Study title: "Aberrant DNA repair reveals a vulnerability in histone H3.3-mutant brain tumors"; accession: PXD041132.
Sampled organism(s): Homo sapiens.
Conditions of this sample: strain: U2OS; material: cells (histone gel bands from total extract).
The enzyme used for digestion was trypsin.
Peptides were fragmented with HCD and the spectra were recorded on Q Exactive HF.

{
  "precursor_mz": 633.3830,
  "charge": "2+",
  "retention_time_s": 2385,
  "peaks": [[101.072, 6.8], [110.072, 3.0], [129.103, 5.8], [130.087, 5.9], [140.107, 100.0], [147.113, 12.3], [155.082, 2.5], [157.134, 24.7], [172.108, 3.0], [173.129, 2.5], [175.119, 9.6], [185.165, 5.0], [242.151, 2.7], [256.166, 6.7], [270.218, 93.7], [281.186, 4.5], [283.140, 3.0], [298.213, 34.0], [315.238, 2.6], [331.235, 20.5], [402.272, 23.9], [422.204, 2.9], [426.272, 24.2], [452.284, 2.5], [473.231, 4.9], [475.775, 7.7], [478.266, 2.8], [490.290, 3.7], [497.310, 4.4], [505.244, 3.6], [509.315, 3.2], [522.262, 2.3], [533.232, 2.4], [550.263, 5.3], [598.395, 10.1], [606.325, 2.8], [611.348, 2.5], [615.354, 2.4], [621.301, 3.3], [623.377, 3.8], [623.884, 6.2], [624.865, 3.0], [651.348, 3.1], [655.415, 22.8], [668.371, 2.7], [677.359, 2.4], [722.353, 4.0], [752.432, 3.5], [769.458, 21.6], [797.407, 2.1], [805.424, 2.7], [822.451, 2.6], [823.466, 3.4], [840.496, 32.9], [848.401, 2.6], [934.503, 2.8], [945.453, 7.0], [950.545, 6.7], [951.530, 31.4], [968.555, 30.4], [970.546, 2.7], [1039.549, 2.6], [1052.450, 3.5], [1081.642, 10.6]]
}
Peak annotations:
Imm-Q	101.072
y(1)-H2O	129.103
y(1)-NH3	130.087
y(1)	147.113
int GP	155.082
a(1)	157.134
int LQ	242.151
int AK(+56.03)	256.166
a(2)	270.218
b(2)-NH3	281.186
b(2)	298.213
y(2)	331.235
y(3)	402.272
b(3)	426.272
int PVAK(+56.03)	452.284
b(4)	497.310
y(5)	598.395
b(5)	611.348
parent-NH3 2+	624.865
b(6)-NH3	651.348
y(6)	655.415
b(6)	668.371
y(7)-NH3	752.432
y(7)	769.458
y(8)-NH3	823.466
y(8)	840.496
y(9)-NH3	951.530
y(9)	968.555
y(10)	1081.642
Best match: K(+56.03)LQANGPVAK(+56.03)K (high, 90%)
PTMs: propionylation on K1 and propionylation on K10; Error: +0.9 ppm; Share of listed intensity explained: 67%; Backbone bonds with an ion: 9 of 10; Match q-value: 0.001; Source protein: Nucleolar and coiled-body phosphoprotein 1 (NOLC1, Q14978); Protein positions: 67-77; Order not shown by the fragments: P7-V8